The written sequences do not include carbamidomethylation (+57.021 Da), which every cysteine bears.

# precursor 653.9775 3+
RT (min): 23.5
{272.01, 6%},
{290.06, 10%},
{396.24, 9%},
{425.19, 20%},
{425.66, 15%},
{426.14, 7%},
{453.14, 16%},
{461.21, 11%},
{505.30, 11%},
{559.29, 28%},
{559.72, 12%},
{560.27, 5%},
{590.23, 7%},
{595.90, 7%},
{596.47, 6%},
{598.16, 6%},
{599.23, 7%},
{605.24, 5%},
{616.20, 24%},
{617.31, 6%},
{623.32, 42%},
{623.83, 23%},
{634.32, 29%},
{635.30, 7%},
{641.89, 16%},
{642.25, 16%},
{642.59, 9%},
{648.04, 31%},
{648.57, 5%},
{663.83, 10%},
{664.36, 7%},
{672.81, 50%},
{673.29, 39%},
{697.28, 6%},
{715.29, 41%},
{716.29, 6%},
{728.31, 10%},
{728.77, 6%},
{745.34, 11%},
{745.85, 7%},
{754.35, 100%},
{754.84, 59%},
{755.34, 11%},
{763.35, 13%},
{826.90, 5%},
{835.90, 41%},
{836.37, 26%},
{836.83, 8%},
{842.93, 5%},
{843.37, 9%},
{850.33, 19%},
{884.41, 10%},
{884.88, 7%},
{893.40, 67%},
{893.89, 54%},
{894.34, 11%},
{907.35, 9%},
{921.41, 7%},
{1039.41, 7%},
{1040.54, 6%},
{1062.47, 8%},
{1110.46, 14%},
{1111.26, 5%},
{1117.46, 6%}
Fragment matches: {"y4": 505.30, "y5 +E": 634.32, "y6 +E": 763.35, "y7 +S": 850.33, "y7 2+": 425.66, "y8 +A": 921.41, "y8 2+": 461.21, "y10 +PV": 1117.46, "y10 2+": 559.29, "y11 2+ +K": 623.32, "y12 2+ +V": 672.81, "y13 2+ +Y": 754.35, "y14 2+ +Y": 835.90, "y15 2+ +D": 893.40, "b3 +SSD": 290.06, "b4 +Y": 453.14, "b5 +Y": 616.20, "b6 +V": 715.29, "b7 +K": 843.37, "b9 +PV": 1039.41, "b10 +A": 1110.46, "b13 2+ +SEE": 728.31, "b15 2+ +TQ": 842.93, "b16 2+ +E": 907.35, "y14-H2O 2+": 826.90, "y15-H2O 2+": 884.41, "b3-H2O": 272.01, "b5-H2O": 598.16, "b6-H2O": 697.28, "a4": 425.19, "b12 2+ or y12-H2O 2+": 663.83, "y6-H2O or y13-H2O 2+": 745.34, "p-H2O 3+": 648.04, "y5 13C": 635.30, "b6 13C": 716.29, "b10 13C": 1111.26}
First choice: SSDYYVKPVASEETQEK
Assignment confidence: near certain, 99%
Chemical formula: C85H130N20O33
Calculated monoisotopic mass: 1958.9109 Da
Precursor mass error: -0.1 ppm
Matched intensity: 65%
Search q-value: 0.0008
Species: Mus musculus
Measured neutral mass: 1958.911 Da
Order taken from the database: P8-V9, T14-Q15

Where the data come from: The sample was obtained from Mus musculus. Experimental condition: material: retina. Enzyme used for proteolysis: trypsin. The instrument was Orbitrap Eclipse, and the fragmentation method was CID. The fragment scans are low resolution (about ±0.5 m/z).